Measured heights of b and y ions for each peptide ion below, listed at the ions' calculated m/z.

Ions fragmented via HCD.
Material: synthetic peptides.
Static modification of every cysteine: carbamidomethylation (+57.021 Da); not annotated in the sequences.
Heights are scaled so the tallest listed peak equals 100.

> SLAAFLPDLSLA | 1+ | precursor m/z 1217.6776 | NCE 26
201.123 / 5 (b2+), 343.198 / 7 (b4+), 490.266 / 27 (b5+), 603.350 / 22 (b6+), 615.335 / 100 (y6+), 728.419 / 16 (y7+),
815.430 / 9 (b8+), 928.514 / 8 (b9+), 1015.546 / 9 (b10+), 1128.630 / 65 (b11+)

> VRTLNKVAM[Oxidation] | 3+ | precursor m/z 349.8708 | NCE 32
166.053 / 57 (y1+), 179.116 / 5 (b3++), 237.090 / 36 (y2+), 256.177 / 71 (b2+), 336.159 / 7 (y3+), 356.727 / 6 (b6++),
357.224 / 100 (b3+), 406.261 / 8 (b7++), 441.780 / 6 (b8++), 464.254 / 19 (y4+), 470.309 / 33 (b4+), 474.768 / 3 (y8++),
578.297 / 17 (y5+), 584.352 / 19 (b5+), 712.446 / 19 (b6+)

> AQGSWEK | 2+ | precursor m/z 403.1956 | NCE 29
147.113 / 20 (y1+), 200.103 / 27 (b2+), 257.124 / 1 (b3+), 275.137 / 1 (y4++), 276.155 / 22 (y2+), 367.677 / 2 (y6++),
462.235 / 12 (y3+), 549.267 / 7 (y4+), 606.288 / 100 (y5+), 734.347 / 4 (y6+)

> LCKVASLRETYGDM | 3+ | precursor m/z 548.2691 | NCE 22
150.058 / 34 (y1+), 265.085 / 11 (y2+), 274.122 / 3 (b2+), 322.107 / 3 (y3+), 402.217 / 1 (b3+), 464.773 / 2 (b8++),
485.170 / 2 (y4+), 501.285 / 2 (b4+), 529.295 / 1 (b9++), 572.323 / 1 (b5+), 579.819 / 7 (b10++), 661.350 / 14 (b11++),
685.343 / 1 (y12++), 689.861 / 25 (b12++), 747.375 / 100 (b13++), 871.361 / 1 (y7+)

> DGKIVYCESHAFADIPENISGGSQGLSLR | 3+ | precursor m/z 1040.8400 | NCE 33
175.119 / 21 (y1+), 301.151 / 17 (b3+), 375.235 / 8 (y3+), 414.235 / 31 (b4+), 513.303 / 19 (b5+), 595.269 / 7 (b10++),
630.788 / 13 (b11++), 704.322 / 10 (b12++), 707.868 / 18 (y14++), 797.354 / 45 (b14++), 817.453 / 16 (y8+), 874.474 / 25 (y9+),
961.506 / 100 (y10+), 965.440 / 7 (b8+), 1074.590 / 23 (y11+), 1188.633 / 31 (y12+), 1317.676 / 14 (y13+), 1414.729 / 82 (y14+),
1593.700 / 16 (b14+), 1706.784 / 13 (b15+)

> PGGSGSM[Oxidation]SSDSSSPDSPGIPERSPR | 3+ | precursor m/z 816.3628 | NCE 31
155.081 / 17 (b2+), 175.119 / 11 (y1+), 212.103 / 16 (b3+), 258.156 / 10 (y4++), 272.172 / 5 (y2+), 299.135 / 11 (b4+),
356.156 / 3 (b5+), 359.204 / 3 (y3+), 371.204 / 13 (y6++), 443.188 / 5 (b6+), 504.783 / 34 (y9++), 515.305 / 7 (y4+),
548.299 / 100 (y10++), 654.339 / 14 (y12++), 697.855 / 8 (y13++), 741.371 / 14 (y14++), 784.887 / 48 (y15++), 842.400 / 16 (y16++),
879.315 / 8 (b10+), 885.916 / 22 (y17++), 929.432 / 32 (y18++), 1002.950 / 5 (y19++), 1046.466 / 7 (y20++), 1074.977 / 10 (y21++),
1095.591 / 7 (y10+), 1118.493 / 5 (y22++), 1147.004 / 5 (y23++), 1175.514 / 15 (y24++), 1352.491 / 7 (b15+)

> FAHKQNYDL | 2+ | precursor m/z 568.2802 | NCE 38
132.102 / 54 (y1+), 219.113 / 36 (b2+), 247.129 / 54 (y2+), 306.666 / 4 (b5++), 356.172 / 100 (b3+), 363.688 / 7 (b6++),
410.192 / 4 (y3+), 445.219 / 12 (b7++), 459.227 / 25 (y7++), 484.267 / 31 (b4+), 494.746 / 8 (y8++), 502.733 / 18 (b8++),
612.325 / 40 (b5+), 652.294 / 3 (y5+), 726.368 / 35 (b6+), 780.389 / 23 (y6+), 889.432 / 6 (b7+), 917.448 / 13 (y7+),
1004.458 / 8 (b8+)

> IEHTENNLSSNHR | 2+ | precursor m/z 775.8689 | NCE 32
175.119 / 15 (y1+), 312.178 / 7 (y2+), 380.193 / 33 (b3+), 426.221 / 4 (y3+), 481.241 / 11 (b4+), 513.253 / 12 (y4+),
586.276 / 9 (y10++), 600.285 / 24 (y5+), 610.283 / 10 (b5+), 654.806 / 100 (y11++), 713.369 / 10 (y6+), 719.327 / 12 (y12++),
724.326 / 9 (b6+), 827.412 / 15 (y7+), 838.369 / 5 (b7+), 941.455 / 30 (y8+), 951.453 / 5 (b8+), 1070.497 / 43 (y9+),
1171.545 / 60 (y10+), 1308.604 / 11 (y11+)

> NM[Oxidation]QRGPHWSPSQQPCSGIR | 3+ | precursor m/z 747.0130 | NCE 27
175.119 / 12 (y1+), 419.193 / 53 (b7++), 512.232 / 26 (b8++), 555.749 / 78 (b9++), 565.275 / 48 (y10++), 689.340 / 67 (y6+),
711.820 / 17 (b12++), 775.849 / 31 (b13++), 817.398 / 16 (y7+), 837.378 / 35 (b7+), 945.457 / 11 (y8+), 1023.458 / 10 (b8+),
1110.490 / 14 (b9+), 1129.542 / 100 (y10+), 1216.574 / 47 (y11+), 1402.653 / 16 (y12+)

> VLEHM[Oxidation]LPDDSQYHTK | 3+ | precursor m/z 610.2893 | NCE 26
147.113 / 20 (y1+), 213.160 / 44 (b2+), 248.160 / 41 (y2+), 382.190 / 23 (y6++), 385.219 / 17 (y3+), 439.704 / 35 (y7++),
497.217 / 21 (y8++), 545.744 / 100 (y9++), 548.283 / 44 (y4+), 577.263 / 34 (b10++), 626.297 / 34 (b5+), 676.341 / 22 (y5+),
739.381 / 96 (b6+), 744.333 / 34 (y12++), 763.373 / 41 (y6+), 791.354 / 24 (b13++), 808.854 / 54 (y13++), 865.396 / 33 (y14++),
878.400 / 32 (y7+), 993.427 / 40 (y8+), 1090.480 / 57 (y9+)

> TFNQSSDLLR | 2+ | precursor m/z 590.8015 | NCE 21
175.119 / 15 (y1+), 249.123 / 81 (b2+), 288.203 / 9 (y2+), 363.166 / 14 (b3+), 401.287 / 7 (y3+), 409.722 / 2 (y7++),
466.743 / 100 (y8++), 491.225 / 22 (b4+), 516.314 / 8 (y4+), 540.278 / 20 (y9++), 578.257 / 9 (b5+), 603.346 / 30 (y5+),
665.289 / 1 (b6+), 690.378 / 65 (y6+), 780.316 / 2 (b7+), 818.437 / 28 (y7+), 893.400 / 2 (b8+), 932.480 / 91 (y8+),
1006.484 / 3 (b9+)

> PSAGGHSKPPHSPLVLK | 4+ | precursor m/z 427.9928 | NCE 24
147.113 / 56 (y1+), 185.092 / 28 (b2+), 254.119 / 18 (b6++), 260.197 / 16 (y2+), 285.205 / 29 (y5++), 328.721 / 10 (y6++),
351.846 / 32 (b11+++), 361.683 / 11 (b8++), 380.856 / 36 (b12+++), 450.902 / 21 (b14+++), 483.925 / 17 (b15+++), 485.281 / 23 (y14+++),
494.303 / 21 (y9++), 508.960 / 87 (y15+++), 527.265 / 23 (b11++), 537.970 / 100 (y16+++), 569.402 / 34 (y5+), 601.866 / 9 (y11++),
656.434 / 17 (y6+), 675.849 / 12 (b14++), 725.383 / 16 (b15++)

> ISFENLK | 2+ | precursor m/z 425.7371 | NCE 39
147.113 / 90 (y1+), 201.123 / 34 (b2+), 260.197 / 100 (y2+), 374.240 / 98 (y3+), 477.234 / 1 (b4+), 503.282 / 55 (y4+),
591.277 / 24 (b5+), 650.351 / 44 (y5+), 737.383 / 79 (y6+)